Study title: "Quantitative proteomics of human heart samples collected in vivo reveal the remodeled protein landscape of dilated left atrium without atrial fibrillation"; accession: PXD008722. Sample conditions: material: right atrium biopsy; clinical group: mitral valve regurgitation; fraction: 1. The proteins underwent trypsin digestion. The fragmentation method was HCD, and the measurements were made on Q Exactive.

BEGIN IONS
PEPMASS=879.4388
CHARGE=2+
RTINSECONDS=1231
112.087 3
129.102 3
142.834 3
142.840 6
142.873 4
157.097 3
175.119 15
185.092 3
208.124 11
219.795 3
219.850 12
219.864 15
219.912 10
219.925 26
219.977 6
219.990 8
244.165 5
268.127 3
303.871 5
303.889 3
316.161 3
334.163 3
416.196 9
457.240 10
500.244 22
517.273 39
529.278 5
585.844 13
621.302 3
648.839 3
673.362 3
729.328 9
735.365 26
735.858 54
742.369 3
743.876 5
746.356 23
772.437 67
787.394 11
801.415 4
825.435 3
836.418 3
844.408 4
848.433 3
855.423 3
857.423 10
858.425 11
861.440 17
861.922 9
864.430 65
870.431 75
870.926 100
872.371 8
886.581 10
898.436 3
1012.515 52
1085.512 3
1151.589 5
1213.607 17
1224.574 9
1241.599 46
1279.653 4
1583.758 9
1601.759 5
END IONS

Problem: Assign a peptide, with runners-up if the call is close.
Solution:
  SPSW[Trp->Kynurenin]QRPNQGVPSTGR	strong, 90%

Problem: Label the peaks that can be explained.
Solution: imm(R-17) = 112.087, a2 = 157.097, y1 = 175.119, b2 = 185.092, y3-17 = 316.161, y5-17 = 500.244, y5 = 517.273, b11(2+) = 621.302, y12(2+) = 648.839, y7 = 673.362, b6-17 = 729.328, y13-17(2+) = 735.365, y13(2+) = 743.876, b6 = 746.356, y14(2+) = 787.394, y8 = 801.415, precursor-18(2+) = 870.431, precursor-17(2+) = 870.926, y9-17 = 898.436, y10 = 1012.515, b9 = 1085.512, y11-17 = 1151.589, a11 = 1213.607, b11-17 = 1224.574, b11 = 1241.599, y12-17 = 1279.653, b15 = 1583.758

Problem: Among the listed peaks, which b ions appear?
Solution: b2, b6, b9, b11 and b15.

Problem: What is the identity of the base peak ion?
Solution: Assignment for m/z 870.926: precursor-17(2+), i.e. the whole peptide after loss of ammonia.

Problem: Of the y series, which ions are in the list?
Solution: y1, y5, y7, y8, y10, y12, y13 and y14.

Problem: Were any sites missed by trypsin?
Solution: Zero.